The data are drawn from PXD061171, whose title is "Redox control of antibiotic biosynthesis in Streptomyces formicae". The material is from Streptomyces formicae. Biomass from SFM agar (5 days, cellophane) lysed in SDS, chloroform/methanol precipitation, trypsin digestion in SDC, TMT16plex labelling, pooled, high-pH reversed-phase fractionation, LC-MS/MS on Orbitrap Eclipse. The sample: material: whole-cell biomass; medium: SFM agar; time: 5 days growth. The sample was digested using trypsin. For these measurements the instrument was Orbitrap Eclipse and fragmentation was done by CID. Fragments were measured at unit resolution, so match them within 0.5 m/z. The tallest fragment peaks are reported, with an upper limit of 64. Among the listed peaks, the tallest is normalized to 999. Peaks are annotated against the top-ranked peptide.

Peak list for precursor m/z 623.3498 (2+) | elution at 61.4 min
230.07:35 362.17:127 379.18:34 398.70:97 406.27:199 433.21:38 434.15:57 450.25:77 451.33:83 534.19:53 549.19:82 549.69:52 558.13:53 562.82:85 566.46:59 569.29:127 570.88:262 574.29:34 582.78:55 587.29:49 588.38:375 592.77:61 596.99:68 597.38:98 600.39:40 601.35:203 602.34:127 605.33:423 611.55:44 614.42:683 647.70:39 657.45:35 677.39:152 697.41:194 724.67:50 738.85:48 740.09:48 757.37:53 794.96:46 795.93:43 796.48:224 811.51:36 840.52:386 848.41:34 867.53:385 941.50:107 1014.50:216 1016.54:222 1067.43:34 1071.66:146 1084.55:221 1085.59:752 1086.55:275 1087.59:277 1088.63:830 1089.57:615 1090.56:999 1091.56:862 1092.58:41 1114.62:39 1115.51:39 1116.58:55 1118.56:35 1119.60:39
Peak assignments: 379.18 [y3 +FGR], 450.25 [y4 +A], 549.19 [y5 +V], 677.39 [y7 +GA], 840.52 [y8 +Y], 406.27 [b1 +[+304.2071]-T], 569.29 [b2 +Y], 697.41 [b4 +GA], 796.48 [b5 +V], 867.53 [b6 +A], 1014.50 [b7 +F], 1071.66 [b8 +G], 362.17 [y3-NH3], 433.21 [y4-NH3], 614.42 [parent-H2O²⁺]
Matches:
1. [+304.2071]-TYGAVAFGR	confident, 99%
Modified residues: a TMTpro tag on the N-terminus | Formula: C51[13C]7H89N13[15N]2O15 | Calculated mass: 1244.6838 Da | Intensity explained: 27% | Bonds covered: 7 of 8 | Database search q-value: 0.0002